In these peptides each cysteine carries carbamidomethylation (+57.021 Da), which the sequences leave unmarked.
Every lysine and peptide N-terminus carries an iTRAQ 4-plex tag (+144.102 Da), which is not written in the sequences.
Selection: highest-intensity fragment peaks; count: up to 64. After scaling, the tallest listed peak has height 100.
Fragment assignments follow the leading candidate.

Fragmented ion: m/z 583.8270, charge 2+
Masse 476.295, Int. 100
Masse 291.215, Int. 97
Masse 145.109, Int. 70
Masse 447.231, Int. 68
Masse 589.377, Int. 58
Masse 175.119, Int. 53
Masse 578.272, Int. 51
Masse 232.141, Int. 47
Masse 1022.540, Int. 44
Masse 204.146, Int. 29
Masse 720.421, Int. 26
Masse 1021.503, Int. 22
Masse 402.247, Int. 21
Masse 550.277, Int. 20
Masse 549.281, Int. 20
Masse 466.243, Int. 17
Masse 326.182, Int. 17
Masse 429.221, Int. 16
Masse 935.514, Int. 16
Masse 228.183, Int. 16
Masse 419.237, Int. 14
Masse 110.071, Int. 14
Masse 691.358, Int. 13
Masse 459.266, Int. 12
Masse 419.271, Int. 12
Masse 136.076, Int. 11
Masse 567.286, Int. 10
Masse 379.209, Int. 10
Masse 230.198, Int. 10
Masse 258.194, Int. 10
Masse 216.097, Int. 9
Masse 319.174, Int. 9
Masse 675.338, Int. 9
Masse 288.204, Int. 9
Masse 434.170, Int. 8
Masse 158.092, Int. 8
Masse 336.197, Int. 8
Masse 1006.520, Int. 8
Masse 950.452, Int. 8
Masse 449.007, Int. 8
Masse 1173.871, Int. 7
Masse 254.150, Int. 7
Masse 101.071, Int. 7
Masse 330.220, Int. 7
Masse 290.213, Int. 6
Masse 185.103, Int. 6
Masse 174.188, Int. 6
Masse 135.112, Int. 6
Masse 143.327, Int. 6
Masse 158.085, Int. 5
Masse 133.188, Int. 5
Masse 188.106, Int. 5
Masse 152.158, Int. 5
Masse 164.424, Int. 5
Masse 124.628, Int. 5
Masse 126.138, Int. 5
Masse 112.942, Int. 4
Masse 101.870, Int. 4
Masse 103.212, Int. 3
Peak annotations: Q immonium = 101.071, intact tag = 145.109, a1 = 204.146, int(SQ) = 216.097, b1 = 232.141, y1 = 291.215, b2 = 319.174, y2-17 = 402.247, a3 = 419.237, y2 = 419.271, b3-18 = 429.221, b3 = 447.231, y3-17 = 459.266, y3 = 476.295, a4 = 550.277, b4 = 578.272, y4 = 589.377, b5 = 691.358, y5 = 720.421, y7 = 935.514
Match: SSQMIGQK - confident
Formula: C43[13C]6H87N13[15N]2O15S
Theoretical neutral mass: 1165.6369 Da
Mass error: +2.2 ppm
Intensity explained: 63%
Bond coverage: 7 of 7
Protein: Succinate--CoA ligase [ADP-forming] subunit beta, mitochondrial (Sucla2, Q9Z2I9)
Position in protein: 132-139
Organism: Mus musculus
Observed mass: 1165.639 Da
Cleavage: one end was not made by the enzyme

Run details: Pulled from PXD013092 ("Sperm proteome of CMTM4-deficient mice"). Source species: Mus musculus. Sample details: material: sperm; itraq mix: Cmtm4 knockout and wild type. Proteins were cut into peptides with trypsin. The measurements were made on Q Exactive.